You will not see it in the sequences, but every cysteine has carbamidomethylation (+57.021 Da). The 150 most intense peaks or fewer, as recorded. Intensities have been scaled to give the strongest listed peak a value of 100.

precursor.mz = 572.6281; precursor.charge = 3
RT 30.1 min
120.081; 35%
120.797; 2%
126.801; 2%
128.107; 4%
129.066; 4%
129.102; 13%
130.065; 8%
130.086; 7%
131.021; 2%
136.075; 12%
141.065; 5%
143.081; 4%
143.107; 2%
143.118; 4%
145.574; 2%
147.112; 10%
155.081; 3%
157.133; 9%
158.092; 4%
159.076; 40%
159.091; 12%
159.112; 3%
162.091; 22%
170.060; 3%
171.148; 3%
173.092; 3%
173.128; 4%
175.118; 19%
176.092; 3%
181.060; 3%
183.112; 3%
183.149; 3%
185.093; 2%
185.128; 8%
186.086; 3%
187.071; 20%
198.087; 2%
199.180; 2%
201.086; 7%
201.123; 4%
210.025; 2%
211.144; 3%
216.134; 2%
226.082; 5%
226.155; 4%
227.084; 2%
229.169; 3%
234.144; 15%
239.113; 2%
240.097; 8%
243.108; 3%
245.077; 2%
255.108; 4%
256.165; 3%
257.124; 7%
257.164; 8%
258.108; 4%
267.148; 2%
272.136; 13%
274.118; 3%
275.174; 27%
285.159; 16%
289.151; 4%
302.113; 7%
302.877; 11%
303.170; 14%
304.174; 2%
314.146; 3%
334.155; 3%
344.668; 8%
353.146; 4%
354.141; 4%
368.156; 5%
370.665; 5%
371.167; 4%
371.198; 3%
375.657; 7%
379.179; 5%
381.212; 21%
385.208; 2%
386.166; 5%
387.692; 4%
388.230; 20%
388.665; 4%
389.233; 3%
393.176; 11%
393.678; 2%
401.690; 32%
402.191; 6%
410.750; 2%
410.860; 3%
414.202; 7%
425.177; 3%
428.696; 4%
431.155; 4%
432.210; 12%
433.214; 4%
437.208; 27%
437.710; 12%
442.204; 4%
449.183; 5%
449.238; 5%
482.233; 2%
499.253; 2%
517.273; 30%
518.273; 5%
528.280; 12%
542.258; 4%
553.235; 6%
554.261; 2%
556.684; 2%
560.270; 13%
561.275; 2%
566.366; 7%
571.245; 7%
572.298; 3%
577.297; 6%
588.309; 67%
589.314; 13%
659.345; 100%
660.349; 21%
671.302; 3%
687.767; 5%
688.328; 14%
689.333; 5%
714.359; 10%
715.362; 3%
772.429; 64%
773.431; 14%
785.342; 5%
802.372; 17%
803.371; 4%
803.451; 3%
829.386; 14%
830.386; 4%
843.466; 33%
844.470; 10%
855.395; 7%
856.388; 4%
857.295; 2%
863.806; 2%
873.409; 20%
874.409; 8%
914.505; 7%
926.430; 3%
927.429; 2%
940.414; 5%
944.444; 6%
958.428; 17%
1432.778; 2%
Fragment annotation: y1 (175.118) | y3 (388.230) | y4 (517.273) | y5 (588.309) | y6 (659.345) | y7 (772.429) | y8 (843.466) | y9 (914.505) | b2 (303.170) | b3 (432.210) | b4 (560.270) | b5 (688.328) | b6 (802.372) | b7 (873.409) | b8 (944.444) | y1-17 (158.092) | y2-17 (272.136) | y9-17^2+ (449.238) | b2-18 (285.159) | b3-18 (414.202) | b4-18 (542.258) | b5-17 (671.302) | b6-17 (785.342) | b7-18 (855.395) | b7-17 (856.388) | b8-18 (926.430) | a1 (162.091) | a2 (275.174) | internal-AA (143.081) | internal-AL-28 (157.133) | internal-AE-28 (173.092) | internal-AL (185.128) | internal-NA (186.086) | internal-AE (201.086) | internal-EQ-18 (240.097) | internal-QN (243.108) | internal-AAL (256.165) | internal-QQ (257.124) | internal-EQ (258.108) | internal-QNA (314.146) | internal-EQQ-18 (368.156) | internal-QQN (371.167) | internal-LAAE (385.208) | internal-EQQ (386.166) | internal-QQNA (442.204) | internal-LEQQ (499.253) | F immonium (120.081) | b2 iso1 (304.174) | y3 iso1 (389.233) | b3 iso1 (433.214) | y4 iso1 (518.273) | b4 iso1 (561.275) | y5 iso1 (589.314) | y6 iso1 (660.349) | b5 iso1 (689.333) | y7 iso1 (773.431) | b6 iso1 (803.371) | y8 iso1 (844.470) | b7 iso1 (874.409) | b8-18 iso1 (927.429)
Potential peptides:
#1 (ac)-FLEQQNAALAAEVNR - speculative, 35%
Precursor neutral mass: 1714.862 Da

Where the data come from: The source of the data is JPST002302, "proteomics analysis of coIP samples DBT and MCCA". The origin of the sample is Mus musculus. Sample conditions: genotype: wild type; treatment: IgG control pull-down. The proteins underwent trypsin digestion. Note that the data were acquired on Q Exactive with HCD fragmentation.